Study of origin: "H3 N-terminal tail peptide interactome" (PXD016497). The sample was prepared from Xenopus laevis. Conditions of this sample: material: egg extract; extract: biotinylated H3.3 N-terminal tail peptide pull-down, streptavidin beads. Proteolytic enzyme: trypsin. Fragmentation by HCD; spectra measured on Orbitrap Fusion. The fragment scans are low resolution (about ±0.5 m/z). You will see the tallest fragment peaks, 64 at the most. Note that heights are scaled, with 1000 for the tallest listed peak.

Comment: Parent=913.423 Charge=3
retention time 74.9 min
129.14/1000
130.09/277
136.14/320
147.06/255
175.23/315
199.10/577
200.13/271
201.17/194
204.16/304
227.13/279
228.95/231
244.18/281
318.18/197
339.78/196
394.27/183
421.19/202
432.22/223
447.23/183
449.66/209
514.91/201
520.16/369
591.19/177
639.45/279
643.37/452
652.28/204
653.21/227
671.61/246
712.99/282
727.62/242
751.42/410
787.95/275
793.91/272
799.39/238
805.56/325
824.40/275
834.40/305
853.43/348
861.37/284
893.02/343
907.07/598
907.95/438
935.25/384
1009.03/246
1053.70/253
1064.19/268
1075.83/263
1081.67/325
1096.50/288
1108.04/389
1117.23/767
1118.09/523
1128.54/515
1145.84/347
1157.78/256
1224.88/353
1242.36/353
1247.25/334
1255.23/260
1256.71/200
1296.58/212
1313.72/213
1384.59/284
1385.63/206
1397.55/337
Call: SRGFGFVTFENVDDAKDAMMAMNGK (probable, 90%)
Formula: C117H180N32O38S3
Calculated mass: 2737.2298 Da
Backbone bonds with an ion: 13 of 24
Source protein: Cold-inducible RNA-binding protein A (cirbp-a, O93235)
Measured neutral mass: 2737.247 Da
Residues whose order the peaks leave open: S1-R2, G3-F6, T8-E10, N11-V12, D13-A15, A21-M22
Assignments: y1-18 129.14; y1 147.06; y2 204.16; b2-17 227.13; b2 244.18; y3 318.18; y4-17 432.22; y5 520.16; b16^3 591.19; b6 652.28; b18^3 653.21; b12^2 671.61; b7 751.42; a8 824.40; b8-18 834.40; y8 853.43; y16-18^2 861.37; y10 1096.50; b10 1128.54; b21^2 or y21^2 1145.84; b24^2 1296.58; y13 1397.55